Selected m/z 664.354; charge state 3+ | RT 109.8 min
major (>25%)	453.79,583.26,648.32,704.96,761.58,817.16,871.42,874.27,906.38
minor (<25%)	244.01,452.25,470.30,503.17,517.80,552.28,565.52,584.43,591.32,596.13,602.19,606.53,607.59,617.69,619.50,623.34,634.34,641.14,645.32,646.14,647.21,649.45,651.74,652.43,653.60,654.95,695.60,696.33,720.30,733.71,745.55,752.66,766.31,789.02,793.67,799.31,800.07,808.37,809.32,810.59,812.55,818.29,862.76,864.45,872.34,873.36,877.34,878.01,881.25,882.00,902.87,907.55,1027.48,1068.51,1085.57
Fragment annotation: 552.28 y4 | 623.34 y5 +A | 906.38 y8 +PGE | 453.79 y8 2+ | 517.80 y9 2+ +Q | 591.32 y10 2+ +F | 648.32 y11 2+ +N | 704.96 y12 2+ +L | 761.58 y13 2+ +I | 902.87 y16 2+ +PSV | 583.26 b6 | 696.33 b7 +L | 1085.57 b10 +NFQ | 720.30 b14 2+ | 452.25 b5-H2O | 584.43 b6 isotope | 907.55 y8 isotope
Putative peptide: VSPSVILNFQPGEAFMVR
Estimated confidence: 99%
PTMs: none
Calculated mass: 1990.0346 Da
Backbone bonds with an ion: 9 of 17
Source protein: Carbonic anhydrase (KIW84_053353, A0A9D5AIP4)
Location: 89-106
Residues the ladder does not order: V1-S2, P3-V5, P11-E13, F15-R18

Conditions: The sample comes from Lathyrus oleraceus. The sample: strain: k-3358 (low responsive); material: root; treatment: non-inoculated control; time: 4 weeks growth; medium: non-sterile soil. Protease used: trypsin. Mass spectrometer: LTQ Orbitrap. Fragmentation method: CID. MS2 resolution: low (0.5 m/z tolerance).